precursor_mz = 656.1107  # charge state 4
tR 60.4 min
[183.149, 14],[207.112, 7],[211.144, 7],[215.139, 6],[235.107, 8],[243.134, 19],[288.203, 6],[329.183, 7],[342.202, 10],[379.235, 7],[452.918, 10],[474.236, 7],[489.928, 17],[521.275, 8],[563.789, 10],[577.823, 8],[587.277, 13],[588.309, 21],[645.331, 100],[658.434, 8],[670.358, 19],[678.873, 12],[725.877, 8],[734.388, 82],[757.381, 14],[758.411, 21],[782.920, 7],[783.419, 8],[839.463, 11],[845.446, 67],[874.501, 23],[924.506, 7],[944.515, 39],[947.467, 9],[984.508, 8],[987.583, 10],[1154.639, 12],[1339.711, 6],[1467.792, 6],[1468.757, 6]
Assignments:
* 183.15 = int(PL-CO)
* 211.14 = int(PL)
* 215.14 = a2
* 243.13 = b2
* 288.20 = y2
* 342.20 = b3
* 489.93 = b13+++
* 521.28 = b9++
* 577.82 = b10++
* 588.31 = y5
* 645.33 = y6
* 670.36 = b12++
* 725.88 = b13-NH3++
* 734.39 = b13++
* 758.41 = y7
* 782.92 = b14++
* 783.42 = b14++ iso1
* 839.46 = b15++
* 845.45 = y8
* 944.52 = y9
* 1154.64 = b10
* 1339.71 = b12
Suggested sequence: IEVPHTHNLLGQQPLVSLGGNELR
Assignment confidence: 0.99
Formula: C115H189N35O35 | Protein: Sll1358 protein (sll1358, P73510) | Organism: Synechocystis sp. | Neutral mass: 2620.414 Da

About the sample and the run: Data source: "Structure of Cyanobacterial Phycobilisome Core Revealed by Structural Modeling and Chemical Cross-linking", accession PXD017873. The sample was sourced from Synechocystis sp. PCC 6803 substr. GT-S. Conditions of this sample: treatment: BS3 chemical cross-linking. The protein sample was treated with trypsin for digestion. The experiment used Q Exactive HF as its mass spectrometer.